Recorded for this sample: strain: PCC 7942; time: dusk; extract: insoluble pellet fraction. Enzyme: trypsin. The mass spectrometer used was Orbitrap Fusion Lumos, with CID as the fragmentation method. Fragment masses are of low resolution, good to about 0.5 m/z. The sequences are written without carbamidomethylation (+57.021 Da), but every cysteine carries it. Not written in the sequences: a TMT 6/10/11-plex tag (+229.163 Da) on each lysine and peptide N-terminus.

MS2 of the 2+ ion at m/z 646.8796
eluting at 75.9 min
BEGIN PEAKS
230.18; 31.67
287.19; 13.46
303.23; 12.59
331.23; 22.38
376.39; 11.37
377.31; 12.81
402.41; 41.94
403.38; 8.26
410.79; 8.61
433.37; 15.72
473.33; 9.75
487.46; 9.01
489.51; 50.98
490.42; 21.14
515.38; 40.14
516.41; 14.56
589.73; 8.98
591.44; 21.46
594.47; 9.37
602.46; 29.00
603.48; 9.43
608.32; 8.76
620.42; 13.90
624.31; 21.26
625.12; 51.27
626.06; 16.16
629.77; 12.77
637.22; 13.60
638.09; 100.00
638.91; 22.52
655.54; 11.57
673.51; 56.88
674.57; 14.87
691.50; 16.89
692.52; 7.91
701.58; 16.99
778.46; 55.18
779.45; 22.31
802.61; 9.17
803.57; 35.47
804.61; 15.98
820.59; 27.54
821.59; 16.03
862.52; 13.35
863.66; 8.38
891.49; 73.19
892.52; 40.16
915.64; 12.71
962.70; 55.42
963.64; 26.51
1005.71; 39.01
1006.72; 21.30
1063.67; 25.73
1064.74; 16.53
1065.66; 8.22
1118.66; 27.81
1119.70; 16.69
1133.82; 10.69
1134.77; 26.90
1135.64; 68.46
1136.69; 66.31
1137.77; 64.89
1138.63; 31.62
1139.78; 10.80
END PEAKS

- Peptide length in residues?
  Residues: 10.

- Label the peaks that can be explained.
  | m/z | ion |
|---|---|
| 473.33 | y4 |
| 620.42 | y5 +F |
| 691.50 | y6 +A |
| 778.46 | y7 +S |
| 891.49 | y8 +L |
| 962.70 | y9 +A |
| 331.23 | b1 +T |
| 515.38 | b3 +AL |
| 602.46 | b4 +S |
| 673.51 | b5 +A |
| 820.59 | b6 +F |
| 1005.71 | b8 +AN |
| 1118.66 | b9 +I |
| 655.54 | b5-18 |
| 802.61 | b6-18 |
| 303.23 | a1 |
| 487.46 | a3 |
| 402.41 | y3 or b2 |
| 638.09 | parent-18^2+ |
| 516.41 | b3 M+1 |
| 603.48 | b4 M+1 |
| 674.57 | b5 M+1 |
| 692.52 | y6 M+1 |
| 779.45 | y7 M+1 |
| 821.59 | b6 M+1 |
| 892.52 | y8 M+1 |
| 963.64 | y9 M+1 |
| 1006.72 | b8 M+1 |
| 1119.70 | b9 M+1 |

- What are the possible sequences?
  TALSAFANIR, near certain, 99%

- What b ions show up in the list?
  b1, b3, b4, b5, b6, b8 and b9.

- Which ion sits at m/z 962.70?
  The identity of the m/z 962.70 peak is y9: the last 9 residues (ALSAFANIR), charge 1+.

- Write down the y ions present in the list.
  y4, y5, y6, y7, y8 and y9.

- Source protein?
  DNA gyrase subunit A (gyrA, Q31RN3), residues 627 to 636.